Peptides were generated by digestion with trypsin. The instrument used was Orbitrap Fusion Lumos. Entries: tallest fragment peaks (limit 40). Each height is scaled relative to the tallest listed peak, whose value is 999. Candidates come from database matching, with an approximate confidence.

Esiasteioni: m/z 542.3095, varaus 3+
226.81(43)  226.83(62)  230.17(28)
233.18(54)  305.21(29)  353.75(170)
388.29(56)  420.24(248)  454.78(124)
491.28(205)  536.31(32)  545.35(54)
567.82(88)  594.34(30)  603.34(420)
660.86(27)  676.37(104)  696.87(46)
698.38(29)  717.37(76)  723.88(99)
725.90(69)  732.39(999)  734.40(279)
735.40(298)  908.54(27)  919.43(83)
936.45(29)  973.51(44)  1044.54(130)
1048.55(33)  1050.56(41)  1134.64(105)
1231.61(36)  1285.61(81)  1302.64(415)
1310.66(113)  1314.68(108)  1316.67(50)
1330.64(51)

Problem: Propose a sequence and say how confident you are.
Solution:
1. [TMTpro]-DAPESDK[TMTpro]VR [0.99]

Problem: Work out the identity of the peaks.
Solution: {"305.21": "cleaved tag", "353.75": "y3++", "420.24": "b1", "454.78": "y5++", "491.28": "b2", "536.31": "precursor-H2O+++", "567.82": "y7++", "594.34": "y8-H2O++", "603.34": "y8++", "676.37": "b7++", "717.37": "b4", "725.90": "b8++", "908.54": "y5", "919.43": "b6", "1134.64": "y7"}

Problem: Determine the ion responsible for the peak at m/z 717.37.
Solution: m/z 717.37 is b4: the first 4 residues (DAPE), charge 1+.

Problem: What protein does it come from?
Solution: Uncharacterized protein (Bd0225, Q6MR73), residues 345 to 353.

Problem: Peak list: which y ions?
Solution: y3, y5, y7 and y8.

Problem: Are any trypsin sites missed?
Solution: 1 missed, following K7.